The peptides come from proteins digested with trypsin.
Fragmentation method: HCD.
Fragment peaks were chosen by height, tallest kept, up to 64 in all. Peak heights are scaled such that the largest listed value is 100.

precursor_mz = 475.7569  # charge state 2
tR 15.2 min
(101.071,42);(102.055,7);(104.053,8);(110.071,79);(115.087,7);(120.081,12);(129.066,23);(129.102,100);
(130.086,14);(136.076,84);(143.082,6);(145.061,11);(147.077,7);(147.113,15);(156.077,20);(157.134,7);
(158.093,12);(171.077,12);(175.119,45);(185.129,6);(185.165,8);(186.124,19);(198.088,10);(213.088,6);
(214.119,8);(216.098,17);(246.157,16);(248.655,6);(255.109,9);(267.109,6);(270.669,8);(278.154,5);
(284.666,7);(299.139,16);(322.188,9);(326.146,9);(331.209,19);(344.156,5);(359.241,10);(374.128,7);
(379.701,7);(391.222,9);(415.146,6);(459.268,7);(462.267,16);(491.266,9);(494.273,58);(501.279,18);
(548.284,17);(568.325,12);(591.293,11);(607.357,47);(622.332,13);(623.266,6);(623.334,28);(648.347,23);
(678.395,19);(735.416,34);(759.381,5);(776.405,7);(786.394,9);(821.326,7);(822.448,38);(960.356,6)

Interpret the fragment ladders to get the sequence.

For precursor m/z 475.7569 and charge 2+: neutral mass 949.499 Da.

Here is the y series, read from the C-terminus and starting from water plus a proton (19.018):
y1 175.119: +156.101 = R
y ion 331.209: +156.090 = possibly R, or G + V (order not shown)
y ion 494.273: +163.064 = Y
y ion 607.357: +113.084 = L/I
y ion 678.395: +71.038 = A
y ion 735.416: +57.021 = G
y ion 822.448: +87.032 = S
What remains between the final y ion and the whole peptide (MH+)? 128.06 = possibly Q, or A + G (order not shown)

b series, read from the N-terminus, beginning at a proton (1.007):
b ion 129.066: +128.059 = possibly Q, or A + G (order not shown)
b ion 216.098: +87.032 = S
b ion 344.156: +128.058 = possibly Q, or A + G (order not shown)

So far the sequence reads [128.059 Da]SGALY[156.090 Da]R, with masses in place of the unread parts. L stands for leucine or isoleucine, which have the same mass.

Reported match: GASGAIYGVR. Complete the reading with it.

The gap of 128.059 is GA, calculated 128.059.
The gap of 156.090 is GV, calculated 156.090.
The peptide's calculated mass is 949.498 Da.

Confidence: 0.99
Peak identities: 175.12 (y1), 331.21 (y3), 494.27 (y4), 607.36 (y5), 678.40 (y6), 735.42 (y7), 822.45 (y8), 129.07 (b2), 216.10 (b3), 344.16 (b5), 158.09 (y1-NH3), 198.09 (b3-H2O), 255.11 (b4-H2O), 326.15 (b5-H2O), 101.07 (a2), 145.06 (SG internal), 157.13 (AI-CO internal), 185.13 (AI internal), 136.08 (Imm-Y)